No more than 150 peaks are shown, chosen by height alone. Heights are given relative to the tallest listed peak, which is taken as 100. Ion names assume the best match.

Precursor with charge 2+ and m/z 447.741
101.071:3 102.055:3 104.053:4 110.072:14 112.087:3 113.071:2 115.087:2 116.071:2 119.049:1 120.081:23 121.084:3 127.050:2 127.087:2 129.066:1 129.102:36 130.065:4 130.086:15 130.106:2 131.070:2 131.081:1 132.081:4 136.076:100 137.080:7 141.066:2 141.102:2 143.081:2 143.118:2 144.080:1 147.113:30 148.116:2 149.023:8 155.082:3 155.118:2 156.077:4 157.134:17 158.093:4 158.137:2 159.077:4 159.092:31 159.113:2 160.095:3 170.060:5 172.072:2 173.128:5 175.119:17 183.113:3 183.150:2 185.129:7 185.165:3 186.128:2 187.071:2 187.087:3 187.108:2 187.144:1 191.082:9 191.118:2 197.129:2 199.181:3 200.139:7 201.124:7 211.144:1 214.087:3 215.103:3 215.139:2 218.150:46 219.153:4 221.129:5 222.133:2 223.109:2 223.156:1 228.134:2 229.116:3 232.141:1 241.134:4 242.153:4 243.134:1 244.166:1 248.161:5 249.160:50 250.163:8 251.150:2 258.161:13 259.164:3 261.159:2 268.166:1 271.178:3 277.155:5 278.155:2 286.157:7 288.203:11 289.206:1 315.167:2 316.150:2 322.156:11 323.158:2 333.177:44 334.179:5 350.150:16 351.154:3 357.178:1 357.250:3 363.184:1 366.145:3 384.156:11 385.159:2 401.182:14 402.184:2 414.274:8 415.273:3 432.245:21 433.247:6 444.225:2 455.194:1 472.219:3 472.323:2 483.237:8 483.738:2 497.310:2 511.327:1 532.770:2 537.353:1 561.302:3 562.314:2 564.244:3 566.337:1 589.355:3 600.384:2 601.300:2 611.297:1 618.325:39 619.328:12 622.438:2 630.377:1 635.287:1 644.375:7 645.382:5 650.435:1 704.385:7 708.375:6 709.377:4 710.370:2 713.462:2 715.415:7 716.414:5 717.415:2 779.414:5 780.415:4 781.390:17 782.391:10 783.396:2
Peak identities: y1-H2O+ = 129.10, y1-NH3+ = 130.09, y1-H2O+ isotope = 130.11, Imm-Y = 136.08, Imm-Y isotope = 137.08, y1+ = 147.11, y1+ isotope = 148.12, int(DA-CO) = 159.08, Imm-W = 159.09, Imm-W isotope = 160.10, int(DA) = 187.07, int(VD-CO) = 187.11, y2-H2O+ = 200.14, y2-NH3+ = 201.12, int(VD) = 215.10, y2+ = 218.15, y2+ isotope = 219.15, a2+ = 249.16, a2+ isotope = 250.16, int(WV-CO) = 258.16, int(WV-CO) isotope = 259.16, b2+ = 277.16, int(WV) = 286.16, y3-H2O+ = 315.17, y3-NH3+ = 316.15, int(YW-CO) = 322.16, int(YW-CO) isotope = 323.16, y3+ = 333.18, y3+ isotope = 334.18, int(YW) = 350.15, int(YW) isotope = 351.15, int(WVD) = 401.18, int(WVD) isotope = 402.18, y4+ = 432.25, y4+ isotope = 433.25, int(WVDA) = 472.22, int(YWVD) = 564.24, y5-NH3+ = 601.30, y5+ = 618.33, y5+ isotope = 619.33, y6+ = 781.39, y6+ isotope = 782.39, y6+ 2nd isotope = 783.40
Call: IYWVDAK
Chance of being right: 99%
Modified residues: none
Chemical formula: C44H63N9O11
Calculated monoisotopic mass: 893.4647 Da

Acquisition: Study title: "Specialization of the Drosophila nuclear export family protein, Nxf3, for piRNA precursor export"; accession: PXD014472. The sample material stems from Drosophila melanogaster. The study asks how piRNA precursors from dual-strand clusters in Drosophila ovaries are exported from the nucleus, and identifies Bootlegger and Nxf3 as required factors. Nxf3 was immunoprecipitated from wild-type ovaries and its co-purifying proteins were identified by mass spectrometry. Digest: trypsin. Acquired on Q Exactive HF with HCD.